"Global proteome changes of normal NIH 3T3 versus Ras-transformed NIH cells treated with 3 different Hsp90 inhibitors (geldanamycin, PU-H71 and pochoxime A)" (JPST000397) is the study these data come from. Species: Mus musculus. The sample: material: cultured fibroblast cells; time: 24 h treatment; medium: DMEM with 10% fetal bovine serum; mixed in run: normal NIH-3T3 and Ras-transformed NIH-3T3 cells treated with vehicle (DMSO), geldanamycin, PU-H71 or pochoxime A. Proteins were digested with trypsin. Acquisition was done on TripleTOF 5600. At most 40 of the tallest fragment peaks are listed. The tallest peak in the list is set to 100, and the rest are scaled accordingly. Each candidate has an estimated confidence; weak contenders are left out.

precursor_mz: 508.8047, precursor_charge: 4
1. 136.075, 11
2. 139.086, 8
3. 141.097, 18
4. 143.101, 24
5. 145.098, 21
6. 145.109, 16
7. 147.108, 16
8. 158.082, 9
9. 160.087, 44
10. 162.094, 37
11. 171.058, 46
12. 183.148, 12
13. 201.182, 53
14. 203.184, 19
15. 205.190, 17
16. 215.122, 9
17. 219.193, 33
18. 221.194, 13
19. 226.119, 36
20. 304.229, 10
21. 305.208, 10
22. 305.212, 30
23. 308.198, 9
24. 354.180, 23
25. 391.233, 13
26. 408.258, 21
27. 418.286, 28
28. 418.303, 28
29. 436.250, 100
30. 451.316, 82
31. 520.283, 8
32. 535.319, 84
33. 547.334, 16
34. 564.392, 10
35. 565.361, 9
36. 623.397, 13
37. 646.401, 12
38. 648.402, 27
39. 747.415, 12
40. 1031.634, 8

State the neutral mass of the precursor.
Computed: 2031.190 Da. Method: (m/z − 1.00728) × 4.

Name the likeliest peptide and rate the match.
[iTRAQ8plex]-MVIPQQPPLTATK[iTRAQ8plex]
P(correct): 99%

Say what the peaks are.
451.316 y1
623.397 y3
1031.634 y7
436.250 b1
535.319 b2
648.402 b3
408.258 a1
305.212 cleaved tag

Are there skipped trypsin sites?
There are none.